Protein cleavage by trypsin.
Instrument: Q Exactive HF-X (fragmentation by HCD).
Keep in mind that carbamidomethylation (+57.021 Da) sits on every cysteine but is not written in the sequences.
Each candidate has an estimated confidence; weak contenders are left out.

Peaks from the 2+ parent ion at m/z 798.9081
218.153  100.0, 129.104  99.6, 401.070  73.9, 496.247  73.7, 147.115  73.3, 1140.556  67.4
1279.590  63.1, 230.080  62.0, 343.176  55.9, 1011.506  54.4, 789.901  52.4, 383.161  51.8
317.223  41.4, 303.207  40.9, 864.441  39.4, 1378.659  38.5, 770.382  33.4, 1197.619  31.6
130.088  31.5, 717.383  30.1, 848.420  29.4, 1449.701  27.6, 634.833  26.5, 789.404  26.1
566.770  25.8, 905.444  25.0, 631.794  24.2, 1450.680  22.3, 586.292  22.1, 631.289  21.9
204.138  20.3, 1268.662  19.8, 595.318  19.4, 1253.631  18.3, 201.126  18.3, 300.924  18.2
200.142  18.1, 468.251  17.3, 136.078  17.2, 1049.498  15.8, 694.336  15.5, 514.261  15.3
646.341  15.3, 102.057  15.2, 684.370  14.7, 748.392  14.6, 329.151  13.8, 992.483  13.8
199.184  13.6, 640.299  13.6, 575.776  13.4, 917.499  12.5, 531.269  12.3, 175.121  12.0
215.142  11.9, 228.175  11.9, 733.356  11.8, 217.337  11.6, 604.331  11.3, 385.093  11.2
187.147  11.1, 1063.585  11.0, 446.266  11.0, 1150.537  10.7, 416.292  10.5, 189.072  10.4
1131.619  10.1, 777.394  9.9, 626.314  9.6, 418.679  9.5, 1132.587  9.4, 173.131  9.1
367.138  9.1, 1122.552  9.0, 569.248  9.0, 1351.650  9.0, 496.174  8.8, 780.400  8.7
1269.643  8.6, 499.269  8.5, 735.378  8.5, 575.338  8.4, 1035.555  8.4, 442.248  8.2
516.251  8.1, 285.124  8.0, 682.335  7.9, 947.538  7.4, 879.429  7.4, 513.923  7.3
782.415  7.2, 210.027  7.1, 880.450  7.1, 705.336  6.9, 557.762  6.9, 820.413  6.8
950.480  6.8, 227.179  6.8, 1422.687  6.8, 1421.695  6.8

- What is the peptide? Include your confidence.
  DNVKEFGLYNQNR
Match confidence: highly likely

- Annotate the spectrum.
  1140.56 = y9; 230.08 = b2; 1011.51 = y8; 789.90 = p-18^2; 864.44 = y7; 634.83 = y10^2; 586.29 = b5; 1268.66 = y10; 136.08 = immonium Y; 1049.50 = b9-17; 694.34 = y5; 102.06 = immonium E; 684.37 = y11^2; 329.15 = b3; 531.27 = y4; 175.12 = y1; 733.36 = b6; 626.31 = y10-17^2; 1122.55 = y9-18; 1422.69 = b12

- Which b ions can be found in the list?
  b2, b3, b5, b6 and b12.

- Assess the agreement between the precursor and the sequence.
  +20.3 ppm, based on a calculated m/z of 798.8919.

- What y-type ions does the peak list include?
  y1, y4, y5, y7, y8, y9, y10 and y11.